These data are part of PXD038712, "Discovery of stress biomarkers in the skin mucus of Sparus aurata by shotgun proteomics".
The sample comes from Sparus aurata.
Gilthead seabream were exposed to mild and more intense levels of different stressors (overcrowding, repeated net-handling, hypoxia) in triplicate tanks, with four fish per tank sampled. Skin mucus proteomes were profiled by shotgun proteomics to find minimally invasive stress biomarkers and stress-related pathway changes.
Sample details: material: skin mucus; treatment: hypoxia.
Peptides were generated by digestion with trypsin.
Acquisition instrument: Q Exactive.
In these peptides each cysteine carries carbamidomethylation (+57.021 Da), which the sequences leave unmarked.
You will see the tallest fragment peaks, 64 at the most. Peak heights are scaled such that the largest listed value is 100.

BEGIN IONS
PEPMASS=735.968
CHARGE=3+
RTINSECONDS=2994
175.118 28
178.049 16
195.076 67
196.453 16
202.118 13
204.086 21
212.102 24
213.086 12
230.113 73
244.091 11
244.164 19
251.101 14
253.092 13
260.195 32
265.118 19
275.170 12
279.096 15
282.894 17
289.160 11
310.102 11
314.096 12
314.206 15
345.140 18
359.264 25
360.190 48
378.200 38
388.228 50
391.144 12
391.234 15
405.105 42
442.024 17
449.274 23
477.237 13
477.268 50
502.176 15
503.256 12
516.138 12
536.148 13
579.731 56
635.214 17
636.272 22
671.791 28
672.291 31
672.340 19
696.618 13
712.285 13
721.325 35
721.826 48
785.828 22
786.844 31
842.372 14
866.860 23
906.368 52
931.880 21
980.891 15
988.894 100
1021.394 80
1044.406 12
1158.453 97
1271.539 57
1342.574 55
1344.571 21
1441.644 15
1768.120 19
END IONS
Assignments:
988.894  y16 2+
1158.453  y9
1021.394  y8
230.113  b2
1271.539  y10
579.731  y9 2+
1342.574  y11
906.368  y7
388.228  y3
721.826  y12 2+ isotope
405.105  internal DEC
721.325  y12 2+
672.291  y11 2+ isotope
786.844  y13 2+
175.118  y1
671.791  y11 2+
212.102  b2-H2O
866.860  y14 2+
636.272  y10 2+
345.140  b3
1441.644  y12
202.118  a2
536.148  internal DECM
253.092  internal HD
503.256  y4
213.086  b2-NH3
391.144  internal CMV
1044.406  y17-NH3 2+
244.091  internal QD
289.160  y2
Candidates:
1) TQDECMVALHDCNEDVNR: 0.99
Mods: only the fixed ones | Chemical formula: C85H136N28O35S3 | Intensity explained: 60% | Cleavages seen: 14 of 17 | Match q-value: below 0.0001 | Observed mass: 2204.882 Da